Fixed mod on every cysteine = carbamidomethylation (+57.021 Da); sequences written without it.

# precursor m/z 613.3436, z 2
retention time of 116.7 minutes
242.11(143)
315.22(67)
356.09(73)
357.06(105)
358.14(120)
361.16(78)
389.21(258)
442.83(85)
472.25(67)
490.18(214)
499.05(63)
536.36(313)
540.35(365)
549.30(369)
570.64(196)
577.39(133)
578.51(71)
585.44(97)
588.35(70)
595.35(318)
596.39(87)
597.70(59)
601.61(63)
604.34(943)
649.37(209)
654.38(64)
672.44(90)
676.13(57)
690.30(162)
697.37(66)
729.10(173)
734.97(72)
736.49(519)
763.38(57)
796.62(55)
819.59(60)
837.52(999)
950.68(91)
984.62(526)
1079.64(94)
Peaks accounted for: 536.36 (y4) | 649.37 (y5) | 736.49 (y6) | 837.52 (y7) | 984.62 (y8) | 549.30 (y9^2) | 242.11 (b3) | 490.18 (b5) | 577.39 (b6) | 690.30 (b7) | 950.68 (b9) | 1079.64 (b10) | 472.25 (b5-H2O) | 672.44 (b7-H2O) | 361.16 (a4) | 389.21 (y3 or b4) | 604.34 (prec-H2O^2)
First choice: GALFTSLFLEK
Probability: 99%
Chemical formula: C59H92N12O16
Calculated mass: 1224.6754 Da
Mass error: -2.3 ppm
Intensity explained: 68%
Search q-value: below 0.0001
Protein: Uncharacterized protein (NWMN_1215, A0A0H3K8C2)
Protein positions: 288-298
Protein's organism: Staphylococcus aureus

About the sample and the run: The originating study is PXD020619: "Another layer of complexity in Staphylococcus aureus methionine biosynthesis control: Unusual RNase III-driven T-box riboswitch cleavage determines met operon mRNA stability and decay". Taxonomy: Staphylococcus aureus subsp. aureus str. Newman. Sample details: strain: Newman; material: cells; medium: chemically defined medium without methionine; treatment: methionine addition after methionine deprivation; dose: 10 mM methionine; time: 60 min after methionine addition; method: Orbitrap Elite, label-free. The peptides come from proteins digested with trypsin. Fragmentation technique: CID. Fragment masses are of low resolution, good to about 0.5 m/z.